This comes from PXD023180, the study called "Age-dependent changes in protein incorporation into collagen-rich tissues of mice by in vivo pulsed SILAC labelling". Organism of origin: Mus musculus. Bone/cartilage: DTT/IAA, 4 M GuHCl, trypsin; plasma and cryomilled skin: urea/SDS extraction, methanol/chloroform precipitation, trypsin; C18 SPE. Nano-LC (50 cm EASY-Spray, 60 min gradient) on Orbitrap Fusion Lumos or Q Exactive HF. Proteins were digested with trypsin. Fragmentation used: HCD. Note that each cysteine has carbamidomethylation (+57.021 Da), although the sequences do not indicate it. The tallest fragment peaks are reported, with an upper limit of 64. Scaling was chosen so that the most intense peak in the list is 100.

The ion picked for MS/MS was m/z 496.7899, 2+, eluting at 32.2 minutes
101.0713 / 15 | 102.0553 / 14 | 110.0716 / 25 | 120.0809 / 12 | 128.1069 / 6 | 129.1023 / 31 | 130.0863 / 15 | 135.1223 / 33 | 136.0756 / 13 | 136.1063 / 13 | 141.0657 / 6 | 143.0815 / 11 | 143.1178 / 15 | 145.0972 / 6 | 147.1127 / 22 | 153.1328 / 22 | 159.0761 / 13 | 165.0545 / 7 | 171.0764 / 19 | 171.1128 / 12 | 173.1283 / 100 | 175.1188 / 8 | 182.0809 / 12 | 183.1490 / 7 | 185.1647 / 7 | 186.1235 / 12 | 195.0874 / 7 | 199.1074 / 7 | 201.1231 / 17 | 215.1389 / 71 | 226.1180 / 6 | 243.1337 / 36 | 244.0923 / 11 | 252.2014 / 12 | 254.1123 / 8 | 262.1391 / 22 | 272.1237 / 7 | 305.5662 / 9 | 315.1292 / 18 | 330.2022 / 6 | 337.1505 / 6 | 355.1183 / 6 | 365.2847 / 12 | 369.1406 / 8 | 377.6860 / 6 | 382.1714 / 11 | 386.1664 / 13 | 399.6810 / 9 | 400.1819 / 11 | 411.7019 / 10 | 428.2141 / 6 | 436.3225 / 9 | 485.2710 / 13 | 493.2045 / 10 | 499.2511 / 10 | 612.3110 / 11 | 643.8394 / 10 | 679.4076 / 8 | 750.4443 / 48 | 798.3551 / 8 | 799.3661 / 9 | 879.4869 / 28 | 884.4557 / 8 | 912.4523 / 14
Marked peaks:
- 153.13: y1
- 252.20: y2
- 365.28: y3
- 436.32: y4
- 679.41: y6
- 750.44: y7
- 879.49: y8
- 243.13: b2
- 428.21: b4
- 135.12: y1-18
- 136.11: y1-17
- 215.14: a2
- 315.13: int EAN
- 386.17: int ANEA
- 102.06: immonium E
Sequence: IEANEALVK[+6.0201], high
Modified residues: a heavy SILAC label on K9
Elemental formula: C37[13C]6H75N11O15
Calculated monoisotopic mass: 991.5645 Da
Error: +0.7 ppm
Matched intensity: 35%
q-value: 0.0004
From protein: ATP synthase F(1) complex subunit delta, mitochondrial (Atp5f1d, Q9D3D9)
Taxon: Mus musculus
Measured neutral mass: 991.565 Da